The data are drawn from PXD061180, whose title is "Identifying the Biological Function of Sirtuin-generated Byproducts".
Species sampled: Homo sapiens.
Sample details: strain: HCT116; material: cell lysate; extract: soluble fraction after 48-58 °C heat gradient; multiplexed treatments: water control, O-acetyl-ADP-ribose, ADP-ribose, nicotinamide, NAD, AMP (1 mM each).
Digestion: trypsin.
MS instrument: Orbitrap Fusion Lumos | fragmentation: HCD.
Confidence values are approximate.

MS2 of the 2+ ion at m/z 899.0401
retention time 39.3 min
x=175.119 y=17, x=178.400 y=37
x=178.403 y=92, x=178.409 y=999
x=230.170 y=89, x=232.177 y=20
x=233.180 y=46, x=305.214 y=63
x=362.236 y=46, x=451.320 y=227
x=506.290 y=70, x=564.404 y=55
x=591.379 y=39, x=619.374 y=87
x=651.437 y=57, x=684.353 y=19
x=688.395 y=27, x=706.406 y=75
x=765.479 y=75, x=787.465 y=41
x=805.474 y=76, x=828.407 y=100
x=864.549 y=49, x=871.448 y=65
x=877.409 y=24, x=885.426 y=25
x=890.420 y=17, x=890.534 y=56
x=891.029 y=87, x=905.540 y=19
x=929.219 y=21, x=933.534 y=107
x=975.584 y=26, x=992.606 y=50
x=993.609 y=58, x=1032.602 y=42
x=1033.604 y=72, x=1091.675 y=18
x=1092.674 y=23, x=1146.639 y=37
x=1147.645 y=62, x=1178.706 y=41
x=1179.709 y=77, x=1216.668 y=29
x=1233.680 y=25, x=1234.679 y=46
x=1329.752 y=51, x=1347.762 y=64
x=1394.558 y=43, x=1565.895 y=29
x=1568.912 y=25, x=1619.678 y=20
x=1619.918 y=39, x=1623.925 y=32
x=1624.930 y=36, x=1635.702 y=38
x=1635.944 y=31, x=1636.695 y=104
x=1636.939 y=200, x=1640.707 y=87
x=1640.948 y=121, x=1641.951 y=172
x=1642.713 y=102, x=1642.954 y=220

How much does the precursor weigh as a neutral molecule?
Evaluating 2 × (m/z − 1.00728) gives 1796.066 Da.

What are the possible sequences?
[TMTpro]-GGSISVQVNSIK[TMTpro]
P(correct): 99%

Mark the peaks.
451.320 y1, 933.534 b7, 619.374 b4, 891.029 prec-NH3++ isotope, 805.474 b6, 706.406 b5, 765.479 y4, 506.290 b3, 305.214 tag ion, 993.609 y6 isotope, 651.437 y3, 890.534 prec-NH3++, 564.404 y2, 992.606 y6, 864.549 y5, 362.236 b1, 1032.602 b8, 1178.706 y8, 787.465 b6-H2O, 591.379 a4, 1146.639 b9, 688.395 b5-H2O, 975.584 y6-NH3, 1233.680 b10, 1092.674 y7 isotope, 905.540 a7, 1091.675 y7

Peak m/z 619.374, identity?
m/z 619.374 is b4: the first 4 residues (GGSI), charge 1+.

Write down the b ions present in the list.
b1, b3, b4, b5, b6, b7, b8, b9 and b10.

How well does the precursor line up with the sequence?
m/z (calc) = 899.0399; error = +0.2 ppm.

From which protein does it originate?
Nucleolar and coiled-body phosphoprotein 1 (NOLC1, Q14978), residues 684 to 695.